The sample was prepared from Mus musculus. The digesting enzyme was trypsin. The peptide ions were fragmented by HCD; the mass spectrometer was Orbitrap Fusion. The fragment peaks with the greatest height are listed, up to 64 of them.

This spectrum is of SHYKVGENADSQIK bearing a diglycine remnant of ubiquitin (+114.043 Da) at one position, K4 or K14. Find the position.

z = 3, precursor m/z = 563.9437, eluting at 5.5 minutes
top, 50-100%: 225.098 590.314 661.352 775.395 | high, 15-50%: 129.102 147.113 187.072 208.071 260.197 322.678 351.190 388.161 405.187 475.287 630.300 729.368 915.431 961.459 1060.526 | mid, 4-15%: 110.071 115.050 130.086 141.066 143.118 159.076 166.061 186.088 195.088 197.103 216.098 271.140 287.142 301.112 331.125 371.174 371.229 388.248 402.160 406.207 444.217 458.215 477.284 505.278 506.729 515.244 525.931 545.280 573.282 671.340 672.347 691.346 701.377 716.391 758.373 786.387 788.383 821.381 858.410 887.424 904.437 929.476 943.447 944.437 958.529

Fits K4, not K14: y4 at 475.287, y5 at 590.314 and y6 at 661.352. The site turns out to be K4: SHYK[GG]VGENADSQIK.

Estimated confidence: very high
Fragment ions: 225.098 (b2), 590.314 (y5), 661.352 (y6), 775.395 (y7), 475.287 (y4), 961.459 (y9), 388.161 (b3), 630.300 (b4), 147.113 (y1), 260.197 (y2), 1060.526 (y10), 729.368 (b5), 915.431 (b7), 129.102 (y1-H2O), 187.072 (internal GE), 197.103 (a2), 573.282 (y5-NH3), 758.373 (y7-NH3), 130.086 (y1-NH3), 904.437 (y8), 944.437 (y9-NH3), 786.387 (b6), 216.098 (internal SQ), 301.112 (internal GEN), 505.278 (internal YK[GG]V), 331.125 (internal DSQ), 186.088 (internal NA), 159.076 (internal GE-CO), 371.229 (y3-NH3), 943.447 (y9-H2O), 506.729 (b8-NH3++), 515.244 (b8++), 406.207 (internal YK[GG]), 110.071 (imm H), 402.160 (internal ADSQ), 701.377 (a5), 458.215 (b7++)